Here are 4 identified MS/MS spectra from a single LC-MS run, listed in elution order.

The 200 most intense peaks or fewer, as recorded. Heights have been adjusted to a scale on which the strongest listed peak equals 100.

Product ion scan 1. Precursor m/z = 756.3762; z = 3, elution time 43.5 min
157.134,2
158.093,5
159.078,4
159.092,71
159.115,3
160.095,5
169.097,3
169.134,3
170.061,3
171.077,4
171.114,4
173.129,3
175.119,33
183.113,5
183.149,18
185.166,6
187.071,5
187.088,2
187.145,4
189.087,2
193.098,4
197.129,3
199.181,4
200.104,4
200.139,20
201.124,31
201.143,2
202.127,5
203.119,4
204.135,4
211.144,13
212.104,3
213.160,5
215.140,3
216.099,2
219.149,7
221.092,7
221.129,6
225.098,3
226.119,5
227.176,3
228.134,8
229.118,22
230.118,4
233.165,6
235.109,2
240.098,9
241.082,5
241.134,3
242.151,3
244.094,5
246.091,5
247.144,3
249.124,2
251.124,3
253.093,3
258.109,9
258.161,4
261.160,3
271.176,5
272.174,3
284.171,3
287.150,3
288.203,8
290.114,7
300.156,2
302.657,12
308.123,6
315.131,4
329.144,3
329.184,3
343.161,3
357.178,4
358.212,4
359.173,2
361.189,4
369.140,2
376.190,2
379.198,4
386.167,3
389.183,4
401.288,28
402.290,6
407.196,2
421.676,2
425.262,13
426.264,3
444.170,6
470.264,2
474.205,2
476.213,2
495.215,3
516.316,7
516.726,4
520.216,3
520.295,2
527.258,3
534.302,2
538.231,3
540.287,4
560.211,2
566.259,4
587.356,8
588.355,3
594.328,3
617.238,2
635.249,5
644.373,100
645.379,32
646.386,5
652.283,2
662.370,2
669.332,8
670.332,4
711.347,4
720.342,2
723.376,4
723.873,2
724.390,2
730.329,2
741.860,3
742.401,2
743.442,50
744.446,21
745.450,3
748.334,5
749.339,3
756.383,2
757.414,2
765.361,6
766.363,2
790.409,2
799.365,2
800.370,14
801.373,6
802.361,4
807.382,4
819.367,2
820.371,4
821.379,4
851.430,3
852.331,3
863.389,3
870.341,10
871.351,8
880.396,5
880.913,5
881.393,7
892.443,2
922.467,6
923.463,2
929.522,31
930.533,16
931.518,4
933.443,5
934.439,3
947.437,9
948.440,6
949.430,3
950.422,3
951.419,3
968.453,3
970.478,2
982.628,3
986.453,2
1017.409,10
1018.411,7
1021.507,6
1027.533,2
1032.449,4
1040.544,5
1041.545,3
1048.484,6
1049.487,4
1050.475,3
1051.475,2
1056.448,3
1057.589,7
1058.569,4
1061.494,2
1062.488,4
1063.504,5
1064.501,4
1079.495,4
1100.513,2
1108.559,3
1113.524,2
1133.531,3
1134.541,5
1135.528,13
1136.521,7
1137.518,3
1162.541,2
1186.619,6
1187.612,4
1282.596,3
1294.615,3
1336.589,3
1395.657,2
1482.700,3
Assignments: 175.119: y1, 288.203: y2, 401.288: y3, 516.316: y4, 587.356: y5, 644.373: y6, 743.442: y7, 929.522: y8, 1057.589: y9, 1186.619: y10, 221.092: b2, 308.123: b3, 407.196: b4, 538.231: b5, 652.283: b6, 765.361: b7, 880.396: b8, 951.419: b9, 1079.495: b10, 1336.589: b12, 158.093: y1-NH3, 271.176: y2-NH3, 1040.544: y9-NH3, 290.114: b3-H2O, 389.183: b4-H2O, 635.249: b6-NH3, 748.334: b7-NH3, 193.098: a2, 379.198: a4, 159.078: int. DA-CO, 187.071: int. DA, 199.181: int. LL-CO, 200.104: int. AQ, 200.139: int. NI-CO, 201.124: int. ID-CO, 227.176: int. LL, 228.134: int. NI, 229.118: int. ID, 240.098: int. QE-H2O, 244.094: int. GAD, 246.091: int. MN, 258.109: int. QE, 300.156: int. IDA, 315.131: int. DAQ, 329.144: int. AQE, 343.161: int. NID, 357.178: int. GADL, 359.173: int. MNI, 386.167: int. QEQ, 444.170: int. DAQE, 474.205: int. MNID, 159.092: immonium W, 160.095: immonium W iso1, 201.143: int. NI-CO iso1, 202.127: int. ID-CO iso1, 402.290: y3 iso1, 588.355: y5 iso1, 645.379: y6 iso1, 646.386: y6 iso2, 744.446: y7 iso1, 745.450: y7 iso2, 749.339: b7-NH3 iso1, 766.363: b7 iso1, 881.393: b8 iso1, 930.533: y8 iso1, 1041.545: y9-NH3 iso1
Proposed peptide: YGSVMNIDAQEQWVGADLLR via the M+2 peak - almost certain, 99%
Explained intensity: 57% | Measured neutral mass: 2266.107 Da (M+2 peak)

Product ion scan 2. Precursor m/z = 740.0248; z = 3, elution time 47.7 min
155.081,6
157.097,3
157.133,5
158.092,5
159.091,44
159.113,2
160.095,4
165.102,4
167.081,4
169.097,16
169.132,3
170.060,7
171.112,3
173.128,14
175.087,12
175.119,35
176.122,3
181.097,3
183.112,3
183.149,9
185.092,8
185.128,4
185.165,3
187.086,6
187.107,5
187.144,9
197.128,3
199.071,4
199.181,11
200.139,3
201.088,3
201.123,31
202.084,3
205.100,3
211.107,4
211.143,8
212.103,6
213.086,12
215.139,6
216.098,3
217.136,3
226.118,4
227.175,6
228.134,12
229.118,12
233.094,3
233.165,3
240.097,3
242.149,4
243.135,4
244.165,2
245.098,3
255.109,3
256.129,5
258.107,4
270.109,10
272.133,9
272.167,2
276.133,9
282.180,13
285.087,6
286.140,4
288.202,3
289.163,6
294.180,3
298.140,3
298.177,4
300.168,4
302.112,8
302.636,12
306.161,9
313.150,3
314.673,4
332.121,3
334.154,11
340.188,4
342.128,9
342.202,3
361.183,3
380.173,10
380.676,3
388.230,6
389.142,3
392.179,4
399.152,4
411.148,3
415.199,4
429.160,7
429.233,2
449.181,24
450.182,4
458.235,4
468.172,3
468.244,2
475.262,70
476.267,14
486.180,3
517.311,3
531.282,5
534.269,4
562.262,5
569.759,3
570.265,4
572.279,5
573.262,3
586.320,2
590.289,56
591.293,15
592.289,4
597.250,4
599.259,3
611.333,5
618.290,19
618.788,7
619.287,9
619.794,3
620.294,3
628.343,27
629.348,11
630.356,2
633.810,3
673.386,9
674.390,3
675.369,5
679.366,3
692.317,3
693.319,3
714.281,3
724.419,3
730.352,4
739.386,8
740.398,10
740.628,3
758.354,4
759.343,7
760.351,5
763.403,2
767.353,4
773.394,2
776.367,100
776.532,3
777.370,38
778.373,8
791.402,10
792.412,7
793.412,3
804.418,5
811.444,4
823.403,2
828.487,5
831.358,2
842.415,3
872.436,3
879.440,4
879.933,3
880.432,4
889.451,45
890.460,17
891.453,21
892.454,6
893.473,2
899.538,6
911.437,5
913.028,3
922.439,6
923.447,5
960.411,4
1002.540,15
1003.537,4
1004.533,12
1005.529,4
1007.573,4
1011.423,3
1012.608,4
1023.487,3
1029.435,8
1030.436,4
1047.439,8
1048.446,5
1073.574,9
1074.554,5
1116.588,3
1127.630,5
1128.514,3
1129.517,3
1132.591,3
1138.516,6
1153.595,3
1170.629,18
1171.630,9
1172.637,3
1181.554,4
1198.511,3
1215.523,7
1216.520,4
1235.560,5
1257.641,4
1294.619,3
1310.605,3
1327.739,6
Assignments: 175.119: y1, 289.163: y2, 388.230: y3, 475.262: y4, 590.289: y5, 776.367: y6, 889.451: y7, 1002.540: y8, 1073.574: y9, 1170.629: y10, 334.154: b2, 449.181: b3, 562.262: b4, 831.358: b7, 960.411: b8, 1047.439: b9, 1215.523: b11, 158.092: y1-NH3, 272.133: y2-NH3, 458.235: y4-NH3, 572.279: y5-H2O, 573.262: y5-NH3, 758.354: y6-H2O, 759.343: y6-NH3, 380.173: y6-NH3^2+, 1153.595: y10-NH3, 1029.435: b9-H2O, 1310.605: b12-H2O, 306.161: a2, 534.269: a4, 155.081: int. GP, 157.097: int. SP-CO, 157.133: int. AL-CO, 159.113: int. SV-CO, 167.081: int. SP-H2O, 169.097: int. PA, 171.112: int. LG, 185.092: int. SP, 185.128: int. AL, 187.107: int. SV, 199.181: int. LI-CO, 201.123: int. DL-CO, 213.086: int. PD, 227.175: int. LI, 229.118: int. DL, 256.129: int. SPA, 270.109: int. GPD, 282.180: int. PAL, 286.140: int. DLG, 300.168: int. IW, 302.112: int. WD, 342.128: int. PDE, 389.142: int. WDS, 399.152: int. GPDE, 415.199: int. WDL, 429.160: int. PDES, 597.250: int. PDESPA, 159.091: immonium W, 160.095: immonium W iso1, 176.122: y1 iso1, 380.676: y6-NH3^2+ iso1, 450.182: b3 iso1, 476.267: y4 iso1, 591.293: y5 iso1, 760.351: y6-NH3 iso1, 777.370: y6 iso1, 778.373: y6 iso2, 890.460: y7 iso1, 1003.537: y8 iso1, 1030.436: b9-H2O iso1, 1048.446: b9 iso1, 1171.630: y10 iso1, 1172.637: y10 iso2, 1216.520: b11 iso1
Proposed peptide: FWDLGPDESPALIWDSVNR via the M+1 peak - almost certain, 99%
Explained intensity: 59% | Measured neutral mass: 2217.053 Da (M+1 peak)

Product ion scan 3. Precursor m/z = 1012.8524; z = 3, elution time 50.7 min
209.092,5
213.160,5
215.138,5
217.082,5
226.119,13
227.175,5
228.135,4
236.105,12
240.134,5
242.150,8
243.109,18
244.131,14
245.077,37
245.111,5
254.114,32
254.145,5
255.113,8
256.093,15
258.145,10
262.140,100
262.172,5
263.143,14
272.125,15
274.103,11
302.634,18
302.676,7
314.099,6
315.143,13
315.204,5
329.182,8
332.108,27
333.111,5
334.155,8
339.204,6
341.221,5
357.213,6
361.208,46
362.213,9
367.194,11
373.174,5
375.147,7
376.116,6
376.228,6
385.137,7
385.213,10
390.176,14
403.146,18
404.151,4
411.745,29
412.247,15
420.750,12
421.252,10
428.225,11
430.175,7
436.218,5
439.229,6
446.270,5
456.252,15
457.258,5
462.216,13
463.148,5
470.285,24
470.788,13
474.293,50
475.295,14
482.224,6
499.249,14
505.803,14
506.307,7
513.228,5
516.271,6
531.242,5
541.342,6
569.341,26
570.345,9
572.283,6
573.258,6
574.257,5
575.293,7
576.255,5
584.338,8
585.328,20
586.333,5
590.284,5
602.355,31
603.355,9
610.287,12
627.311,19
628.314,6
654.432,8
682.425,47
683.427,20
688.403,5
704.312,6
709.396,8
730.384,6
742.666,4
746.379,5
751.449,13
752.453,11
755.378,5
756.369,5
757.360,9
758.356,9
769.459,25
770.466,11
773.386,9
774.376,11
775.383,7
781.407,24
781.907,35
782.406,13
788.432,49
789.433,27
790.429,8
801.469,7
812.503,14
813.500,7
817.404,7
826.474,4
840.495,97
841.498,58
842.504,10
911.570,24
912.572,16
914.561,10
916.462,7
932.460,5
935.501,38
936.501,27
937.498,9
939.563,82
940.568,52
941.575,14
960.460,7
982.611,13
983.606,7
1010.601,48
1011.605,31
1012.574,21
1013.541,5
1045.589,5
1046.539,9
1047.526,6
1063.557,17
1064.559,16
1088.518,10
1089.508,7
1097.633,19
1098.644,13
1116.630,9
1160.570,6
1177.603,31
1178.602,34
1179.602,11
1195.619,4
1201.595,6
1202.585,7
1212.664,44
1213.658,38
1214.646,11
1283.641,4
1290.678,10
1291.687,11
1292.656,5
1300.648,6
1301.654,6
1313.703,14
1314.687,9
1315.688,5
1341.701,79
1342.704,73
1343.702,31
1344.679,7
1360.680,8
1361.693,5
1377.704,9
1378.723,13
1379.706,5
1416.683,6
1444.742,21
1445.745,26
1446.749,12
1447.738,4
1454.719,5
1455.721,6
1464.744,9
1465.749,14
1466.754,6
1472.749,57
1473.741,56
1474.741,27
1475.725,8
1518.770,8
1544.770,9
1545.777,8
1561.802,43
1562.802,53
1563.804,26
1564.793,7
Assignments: 262.140: y2, 361.208: y3, 474.293: y4, 602.355: y5, 788.432: y6, 935.501: y7, 1063.557: y8, 1177.603: y9, 1290.678: y10, 1464.744: y12, 1561.802: y13, 781.407: y13^2+, 456.252: b4, 569.341: b5, 682.425: b6, 769.459: b7, 840.495: b8, 420.750: b8^2+, 939.563: b9, 470.285: b9^2+, 1010.601: b10, 505.803: b10^2+, 1097.633: b11, 1212.664: b12, 1341.701: b13, 1472.749: b14, 244.131: y2-H2O, 245.111: y2-NH3, 584.338: y5-H2O, 585.328: y5-NH3, 1046.539: y8-NH3, 1160.570: y9-NH3, 1360.680: y11-NH3, 1544.770: y13-NH3, 1088.518: y19-H2O^2+, 439.229: b4-NH3, 751.449: b7-H2O, 376.228: b7-H2O^2+, 411.745: b8-H2O^2+, 1454.719: b14-H2O, 1455.721: b14-NH3, 541.342: a5, 654.432: a6, 812.503: a8, 911.570: a9, 982.611: a10, 1313.703: a13, 1444.742: a14, 213.160: int. LV, 217.082: int. DE-CO, 227.175: int. LL, 228.135: int. LN, 240.134: int. SAV-H2O, 242.150: int. QL, 243.109: int. NQ, 245.077: int. DE, 254.114: int. PSS-H2O, 256.093: int. ASD-H2O, 258.145: int. SAV, 272.125: int. PSS, 274.103: int. ASD, 314.099: int. SDE-H2O, 315.143: int. WQ, 329.182: int. SAVA, 332.108: int. SDE, 334.155: int. FW, 341.221: int. QLV, 373.174: int. VASD, 376.116: int. DEM, 390.176: int. NQF, 403.146: int. ASDE, 462.216: int. QFW, 463.148: int. SDEM, 499.249: int. PSSLN, 576.255: int. NQFW, 627.311: int. PSSLNQ, 263.143: y2 iso1, 333.111: int. SDE iso1, 362.213: y3 iso1, 404.151: int. ASDE iso1, 412.247: b8-H2O^2+ iso1, 421.252: b8^2+ iso1, 457.258: b4 iso1, 470.788: b9^2+ iso1, 475.295: y4 iso1, 506.307: b10^2+ iso1, 570.345: b5 iso1, 586.333: y5-NH3 iso1, 603.355: y5 iso1, 628.314: int. PSSLNQ iso1, 683.427: b6 iso1, 752.453: b7-H2O iso1, 770.466: b7 iso1, 781.907: y13^2+ iso1, 782.406: y13^2+ iso2, 789.433: y6 iso1, 790.429: y6 iso2, 813.500: a8 iso1, 841.498: b8 iso1, 842.504: b8 iso2, 912.572: a9 iso1, 936.501: y7 iso1, 937.498: y7 iso2, 940.568: b9 iso1, 941.575: b9 iso2, 983.606: a10 iso1, 1011.605: b10 iso1, 1064.559: y8 iso1, 1098.644: b11 iso1, 1178.602: y9 iso1, 1179.602: y9 iso2, 1213.658: b12 iso1, 1291.687: y10 iso1, 1342.704: b13 iso1, 1343.702: b13 iso2, 1361.693: y11-NH3 iso1, 1445.745: a14 iso1, 1446.749: a14 iso2, 1465.749: y12 iso1, 1466.754: y12 iso2, 1473.741: b14 iso1, 1474.741: b14 iso2, 1545.777: y13-NH3 iso1, 1562.802: y13 iso1, 1563.804: y13 iso2
Proposed peptide: DRLALLSAVASDEMPSSLNQFWQLVDK via the M+3 peak - almost certain, 99%
Explained intensity: 83% | Measured neutral mass: 3035.535 Da (M+3 peak)

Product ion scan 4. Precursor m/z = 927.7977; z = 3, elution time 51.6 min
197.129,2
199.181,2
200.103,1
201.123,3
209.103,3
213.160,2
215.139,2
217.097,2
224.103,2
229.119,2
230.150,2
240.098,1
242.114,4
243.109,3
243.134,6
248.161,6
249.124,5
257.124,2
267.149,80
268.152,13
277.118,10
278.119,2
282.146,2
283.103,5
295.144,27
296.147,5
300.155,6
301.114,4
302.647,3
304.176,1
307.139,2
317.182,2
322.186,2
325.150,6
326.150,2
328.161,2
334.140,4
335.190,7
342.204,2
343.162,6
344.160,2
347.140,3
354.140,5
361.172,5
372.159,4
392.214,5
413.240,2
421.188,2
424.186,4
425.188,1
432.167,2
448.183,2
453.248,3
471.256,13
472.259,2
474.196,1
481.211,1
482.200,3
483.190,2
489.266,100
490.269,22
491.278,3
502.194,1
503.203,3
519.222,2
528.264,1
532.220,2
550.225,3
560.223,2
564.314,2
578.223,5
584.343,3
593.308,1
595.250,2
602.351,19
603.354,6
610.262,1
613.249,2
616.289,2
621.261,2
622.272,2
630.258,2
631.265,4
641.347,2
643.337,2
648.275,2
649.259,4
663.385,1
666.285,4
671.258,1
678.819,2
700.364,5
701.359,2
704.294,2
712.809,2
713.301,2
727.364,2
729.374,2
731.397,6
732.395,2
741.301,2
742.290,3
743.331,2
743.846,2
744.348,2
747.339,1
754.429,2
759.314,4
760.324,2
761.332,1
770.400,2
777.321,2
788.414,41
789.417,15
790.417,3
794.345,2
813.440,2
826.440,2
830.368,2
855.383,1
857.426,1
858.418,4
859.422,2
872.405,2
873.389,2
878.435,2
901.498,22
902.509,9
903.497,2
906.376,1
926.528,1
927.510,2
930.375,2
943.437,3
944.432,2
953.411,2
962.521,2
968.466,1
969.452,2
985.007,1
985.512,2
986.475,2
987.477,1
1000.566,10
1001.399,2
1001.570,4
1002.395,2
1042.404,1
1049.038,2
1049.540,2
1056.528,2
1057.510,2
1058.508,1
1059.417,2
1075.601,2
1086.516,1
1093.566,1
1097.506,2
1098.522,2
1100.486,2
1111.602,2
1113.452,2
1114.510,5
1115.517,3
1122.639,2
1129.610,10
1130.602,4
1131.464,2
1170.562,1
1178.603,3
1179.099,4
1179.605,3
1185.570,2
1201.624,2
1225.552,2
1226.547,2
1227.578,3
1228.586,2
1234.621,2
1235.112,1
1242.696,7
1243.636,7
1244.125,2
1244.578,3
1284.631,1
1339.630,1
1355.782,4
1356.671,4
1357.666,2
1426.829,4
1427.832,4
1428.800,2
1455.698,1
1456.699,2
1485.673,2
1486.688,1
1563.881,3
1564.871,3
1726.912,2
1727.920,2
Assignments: 248.161: y2, 335.190: y3, 392.214: y4, 489.266: y5, 602.351: y6, 731.397: y7, 788.414: y8, 901.498: y9, 1000.566: y10, 1129.610: y11, 1242.696: y12, 1355.782: y13, 1563.881: y15, 1178.603: y22^2+, 295.144: b2, 424.186: b3, 481.211: b4, 595.250: b5, 666.285: b6, 794.345: b7, 712.809: b12^2+, 230.150: y2-H2O, 317.182: y3-H2O, 471.256: y5-H2O, 584.343: y6-H2O, 770.400: y8-H2O, 1111.602: y11-H2O, 985.007: y18-NH3^2+, 1049.038: y19-NH3^2+, 1234.621: y23-NH3^2+, 578.223: b5-NH3, 648.275: b6-H2O, 649.259: b6-NH3, 777.321: b7-NH3, 704.294: b12-NH3^2+, 267.149: a2, 200.103: int. AQ, 201.123: int. EV-CO, 209.103: int. HA, 213.160: int. VL, 215.139: int. LE-CO, 224.103: int. PGS-H2O, 229.119: int. EV, 242.114: int. PGS, 243.109: int. GNA, 243.134: int. LE, 249.124: int. FE-CO, 257.124: int. QQ, 277.118: int. FE, 282.146: int. LGE-H2O, 283.103: int. EGN-H2O, 300.155: int. LGE, 301.114: int. EGN, 322.186: int. HAL, 328.161: int. AQQ, 334.140: int. FEG, 342.204: int. LEV, 343.162: int. PGST, 413.240: int. LGEL, 432.167: int. MYH, 448.183: int. FEGN, 503.203: int. MYHA, 268.152: a2 iso1, 278.119: int. FE iso1, 296.147: b2 iso1, 425.188: b3 iso1, 472.259: y5-H2O iso1, 490.269: y5 iso1, 491.278: y5 iso2, 603.354: y6 iso1, 732.395: y7 iso1, 789.417: y8 iso1, 790.417: y8 iso2, 902.509: y9 iso1, 985.512: y18-NH3^2+ iso1, 1001.570: y10 iso1, 1049.540: y19-NH3^2+ iso1, 1179.099: y22^2+ iso1, 1179.605: y22^2+ iso2, 1235.112: y23-NH3^2+ iso1
Proposed peptide: FFEGNAQQMYHALLEVLGELPGSTK via the M+2 peak - almost certain, 99%
Explained intensity: 69% | Measured neutral mass: 2780.371 Da (M+2 peak)

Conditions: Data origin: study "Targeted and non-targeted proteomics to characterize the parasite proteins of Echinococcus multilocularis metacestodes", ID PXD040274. The sample under study is from Echinococcus multilocularis. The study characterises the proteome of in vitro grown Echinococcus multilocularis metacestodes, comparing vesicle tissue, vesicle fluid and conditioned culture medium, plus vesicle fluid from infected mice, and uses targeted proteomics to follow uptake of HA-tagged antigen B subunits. Sample details: material: metacestode vesicle tissue; method: nanoLC C18, Q Exactive, data-dependent label-free. Enzymatic digestion was performed using trypsin. Ion dissociation was performed by HCD.